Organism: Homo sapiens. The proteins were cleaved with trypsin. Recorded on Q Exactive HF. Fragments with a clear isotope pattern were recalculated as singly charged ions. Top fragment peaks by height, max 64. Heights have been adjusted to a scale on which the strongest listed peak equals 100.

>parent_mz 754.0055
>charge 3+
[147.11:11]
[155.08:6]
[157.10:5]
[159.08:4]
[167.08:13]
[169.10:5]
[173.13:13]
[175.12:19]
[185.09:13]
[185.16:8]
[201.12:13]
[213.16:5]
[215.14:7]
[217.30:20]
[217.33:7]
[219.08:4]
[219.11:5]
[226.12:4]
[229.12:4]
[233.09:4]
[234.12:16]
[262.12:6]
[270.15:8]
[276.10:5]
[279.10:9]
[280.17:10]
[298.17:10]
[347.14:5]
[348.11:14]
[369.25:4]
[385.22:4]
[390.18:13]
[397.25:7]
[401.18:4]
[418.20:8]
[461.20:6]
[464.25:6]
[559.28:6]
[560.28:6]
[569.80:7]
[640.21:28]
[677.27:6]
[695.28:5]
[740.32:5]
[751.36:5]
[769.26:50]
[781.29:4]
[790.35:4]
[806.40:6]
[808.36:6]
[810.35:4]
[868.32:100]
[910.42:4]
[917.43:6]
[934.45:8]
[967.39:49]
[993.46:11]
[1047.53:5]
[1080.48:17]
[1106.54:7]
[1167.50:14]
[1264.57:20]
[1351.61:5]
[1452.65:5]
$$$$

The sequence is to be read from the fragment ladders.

Precursor m/z = 754.0055, charge = 3+, neutral mass = 2258.995 Da.

y ladder (C-terminus first), start = water + proton (19.018):
y1 175.12: +156.10 = R
y? 418.20: +243.08 = a mass that would fit D + Q, or E + N
y? 640.21: +222.01 = C(+119.00)
y? 769.26: +129.05 = E
y? 868.32: +99.06 = V
y? 967.39: +99.07 = V
y? 1080.48: +113.09 = L/I
y? 1167.50: +87.02 = S
y? 1264.57: +97.07 = P
y? 1351.61: +87.04 = S
y? 1452.65: +101.04 = T
Between the last y ion and the whole peptide (MH+): 807.35 = residues not identified by this step

The b-ion series, read from the N-terminus, with a start of 1.007 (one proton):
b2 262.12: +261.11 = a mass that would fit F + N
b3 390.18: +128.06 = Q
b? 695.28: +305.10 = residues not identified by this step
b? 808.36: +113.08 = L/I

Combined: [261.11]Q[305.10]LTSPSLVVEC(cys)[243.08]R. These steps give only the mass of each gap. Mass does not tell L from I, so L stands for either.

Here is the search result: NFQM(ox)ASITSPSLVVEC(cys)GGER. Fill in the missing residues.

Gap 261.11 -> NF (261.111)
Gap 305.10 -> M(ox)AS (305.105)
Gap 243.08 -> GGE (243.086)
The peptide's calculated mass is 2258.997 Da.

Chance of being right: 0.90
Fragment assignments:
- y7, 868.32
- y6, 769.26
- y8, 967.39
- y5, 640.21
- y11, 1264.57
- y1, 175.12
- y9, 1080.48
- a2, 234.12
- y10, 1167.50
- int SP, 185.09
- int SI, 201.12
- int SI-CO, 173.13
- int SP-H2O, 167.08
- b3, 390.18
- int PSL, 298.17
- int PSL-H2O, 280.17
- int LV-CO, 185.16
- y4, 418.20
- int PSLV, 397.25
- int IT, 215.14
- b6-H2O, 677.27
- b7, 808.36
- b2, 262.12
- b6, 695.28
- int QM(ox), 276.10
- y13, 1452.65
- int SP-CO, 157.10
- int LV, 213.16
- y12, 1351.61
- int QM(ox)A, 347.14
- int VE, 229.12
- b7-H2O, 790.35
- y4-NH3, 401.18
- int AS, 159.08
- int M(ox)A, 219.08